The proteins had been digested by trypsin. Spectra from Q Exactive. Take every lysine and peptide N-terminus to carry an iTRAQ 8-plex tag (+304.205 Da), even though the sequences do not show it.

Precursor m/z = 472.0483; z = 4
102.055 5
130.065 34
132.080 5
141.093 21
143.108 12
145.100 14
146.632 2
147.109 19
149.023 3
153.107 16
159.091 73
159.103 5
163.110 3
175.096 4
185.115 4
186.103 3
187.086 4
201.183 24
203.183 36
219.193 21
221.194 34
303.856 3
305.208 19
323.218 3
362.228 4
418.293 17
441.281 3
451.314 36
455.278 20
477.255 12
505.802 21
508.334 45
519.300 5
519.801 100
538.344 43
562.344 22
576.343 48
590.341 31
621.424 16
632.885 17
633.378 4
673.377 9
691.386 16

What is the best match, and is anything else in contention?
GDKELLIGK
Confidence in the match: fairly confident

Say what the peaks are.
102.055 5 E immonium
130.065 34 ?
132.080 5 ?
141.093 21 ?
143.108 12 ?
145.100 14 ?
146.632 2 ?
147.109 19 ?
149.023 3 ?
153.107 16 ?
159.091 73 ?
159.103 5 ?
163.110 3 ?
175.096 4 ?
185.115 4 ?
186.103 3 ?
187.086 4 ?
201.183 24 ?
203.183 36 ?
219.193 21 ?
221.194 34 ?
303.856 3 ?
305.208 19 tag ion
323.218 3 ?
362.228 4 b1
418.293 17 ?
441.281 3 ?
451.314 36 y1
455.278 20 b3++
477.255 12 b2
505.802 21 ?
508.334 45 y2
519.300 5 ?
519.801 100 b4++
538.344 43 ?
562.344 22 ?
576.343 48 b5++
590.341 31 ?
621.424 16 y3
632.885 17 b6++
633.378 4 ?
673.377 9 ?
691.386 16 ?

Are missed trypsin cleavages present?
Missed cleavages: 1; C-terminal to K3.